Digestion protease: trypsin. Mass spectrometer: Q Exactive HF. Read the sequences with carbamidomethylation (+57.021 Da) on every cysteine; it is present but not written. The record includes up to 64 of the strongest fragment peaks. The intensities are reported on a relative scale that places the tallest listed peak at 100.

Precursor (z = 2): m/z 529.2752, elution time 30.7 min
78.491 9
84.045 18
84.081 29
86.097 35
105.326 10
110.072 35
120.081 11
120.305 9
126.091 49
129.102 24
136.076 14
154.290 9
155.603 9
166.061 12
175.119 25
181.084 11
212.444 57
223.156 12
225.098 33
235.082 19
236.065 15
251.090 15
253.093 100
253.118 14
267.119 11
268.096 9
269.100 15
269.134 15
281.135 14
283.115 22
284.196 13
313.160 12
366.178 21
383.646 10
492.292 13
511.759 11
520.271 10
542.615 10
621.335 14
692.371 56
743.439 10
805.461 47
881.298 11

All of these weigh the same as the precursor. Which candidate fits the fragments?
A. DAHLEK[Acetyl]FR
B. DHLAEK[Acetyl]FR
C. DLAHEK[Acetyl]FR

B. Counting the matched b and y ions gives 3 for A, 7 for B and 3 for C.

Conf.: 99%
Annotation: 175.119 -> y1, 492.292 -> y3, 621.335 -> y4, 692.371 -> y5, 805.461 -> y6, 253.093 -> b2, 366.178 -> b3, 235.082 -> b2-H2O, 225.098 -> a2, 520.271 -> prec-H2O^2, 84.045 -> immonium E-H2O, 86.097 -> immonium L/I, 110.072 -> immonium H, 120.081 -> immonium F, 126.091 -> immonium K(ac)-NH3